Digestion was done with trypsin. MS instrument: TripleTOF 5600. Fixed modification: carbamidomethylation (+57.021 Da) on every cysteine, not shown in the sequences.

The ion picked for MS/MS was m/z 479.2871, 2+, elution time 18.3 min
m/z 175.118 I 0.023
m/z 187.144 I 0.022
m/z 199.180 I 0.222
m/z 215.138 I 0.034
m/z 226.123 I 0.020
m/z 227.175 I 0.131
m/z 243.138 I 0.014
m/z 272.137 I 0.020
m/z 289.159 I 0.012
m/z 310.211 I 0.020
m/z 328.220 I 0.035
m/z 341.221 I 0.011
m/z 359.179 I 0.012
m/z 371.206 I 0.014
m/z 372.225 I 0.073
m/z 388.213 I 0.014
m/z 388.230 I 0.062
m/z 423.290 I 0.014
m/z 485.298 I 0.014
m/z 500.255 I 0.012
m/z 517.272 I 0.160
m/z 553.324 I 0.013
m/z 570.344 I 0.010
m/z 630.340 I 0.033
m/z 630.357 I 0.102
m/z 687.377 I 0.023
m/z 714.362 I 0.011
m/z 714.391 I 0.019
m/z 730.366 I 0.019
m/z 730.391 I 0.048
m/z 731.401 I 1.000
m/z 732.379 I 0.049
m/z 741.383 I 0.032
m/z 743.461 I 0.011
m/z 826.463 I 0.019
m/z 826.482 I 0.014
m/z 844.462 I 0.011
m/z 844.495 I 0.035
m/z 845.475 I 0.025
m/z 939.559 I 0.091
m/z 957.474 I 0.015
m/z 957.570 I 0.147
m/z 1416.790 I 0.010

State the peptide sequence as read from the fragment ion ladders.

Precursor m/z 479.2871, charge 2+, neutral mass 956.560 Da.

Reading from the C-terminal end, the y series starts at water plus a proton (19.018):
y1 175.118: +156.100 = R
y2 289.159: +114.041 = N
y3 388.230: +99.071 = V
y4 517.272: +129.042 = E
y5 630.357: +113.085 = L/I
y6 731.401: +101.044 = T
y7 844.495: +113.094 = L/I
How far from the last y ion to MH+? 113.07 = L/I

b ions read from the N-terminal end; the starting point is a proton (1.007):
b2 227.175: +226.168 = possibly L/I + L/I
b3 328.220: +101.045 = T
b5 570.344: +242.124 = a gap that may be E + L/I, or K + N (this step gives no order)
Subtract the last b ion from the whole peptide (MH+, less water): 369.21 = a gap (residues unknown)

The spectrum is assigned to LITLEVNR, calculated mass 956.565 Da. The steps do not tell L from I, so the letters chosen there are not shown by the ladders.

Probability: 99%
Peak annotations: 731.40 (y6), 199.18 (a2), 517.27 (y4), 957.57 (precursor), 227.18 (b2), 630.36 (y5), 388.23 (y3), 844.50 (y7), 328.22 (b3), 215.14 (IT internal), 175.12 (y1), 187.14 (IT-CO internal), 272.14 (y2-NH3), 310.21 (b3-H2O), 714.39 (y6-NH3), 423.29 (b4-H2O), 826.48 (y7-H2O), 371.21 (y3-NH3), 289.16 (y2), 500.26 (y4-NH3), 570.34 (b5)